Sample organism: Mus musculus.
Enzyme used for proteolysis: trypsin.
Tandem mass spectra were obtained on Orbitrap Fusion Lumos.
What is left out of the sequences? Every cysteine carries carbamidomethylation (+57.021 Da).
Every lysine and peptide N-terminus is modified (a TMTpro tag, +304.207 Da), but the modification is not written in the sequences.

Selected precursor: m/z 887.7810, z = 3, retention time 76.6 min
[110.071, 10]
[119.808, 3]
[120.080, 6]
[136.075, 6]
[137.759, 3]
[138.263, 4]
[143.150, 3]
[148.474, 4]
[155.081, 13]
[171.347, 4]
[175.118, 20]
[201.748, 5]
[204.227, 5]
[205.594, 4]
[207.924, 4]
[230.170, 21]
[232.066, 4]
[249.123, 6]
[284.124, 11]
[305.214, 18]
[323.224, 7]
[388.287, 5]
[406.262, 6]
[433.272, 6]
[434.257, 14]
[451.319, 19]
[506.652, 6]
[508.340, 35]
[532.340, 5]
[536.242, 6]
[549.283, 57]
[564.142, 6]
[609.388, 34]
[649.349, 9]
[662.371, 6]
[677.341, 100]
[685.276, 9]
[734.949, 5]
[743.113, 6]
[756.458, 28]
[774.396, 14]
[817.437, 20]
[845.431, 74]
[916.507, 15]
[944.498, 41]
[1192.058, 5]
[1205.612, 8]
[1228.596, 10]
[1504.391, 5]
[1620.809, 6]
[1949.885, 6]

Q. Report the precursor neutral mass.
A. 2660.321 Da, the result of (m/z minus 1.00728) times 3.

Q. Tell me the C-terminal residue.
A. K, that is, lysine.

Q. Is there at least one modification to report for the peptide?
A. None to report.

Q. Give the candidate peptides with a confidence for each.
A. EDQPAVPGETQGDNYFTGK - confident, 99%

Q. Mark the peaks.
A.
| m/z | ion |
|---|---|
| 677.341 | b3 |
| 845.431 | b5 |
| 549.283 | b2 |
| 944.498 | b6 |
| 508.340 | y2 |
| 609.388 | y3 |
| 756.458 | y4 |
| 817.437 | a5 |
| 451.319 | y1 |
| 305.214 | whole tag |
| 916.507 | a6 |
| 434.257 | b1 |
| 774.396 | b4 |
| 155.081 | int PG |
| 284.124 | int PGE |
| 649.349 | a3 |
| 1205.612 | y8 |
| 136.075 | imm Y |
| 249.123 | int FT |
| 120.080 | imm F |
| 406.262 | a1 |

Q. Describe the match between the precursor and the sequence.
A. The deviation from the calculated m/z of 887.7811 is -0.1 ppm.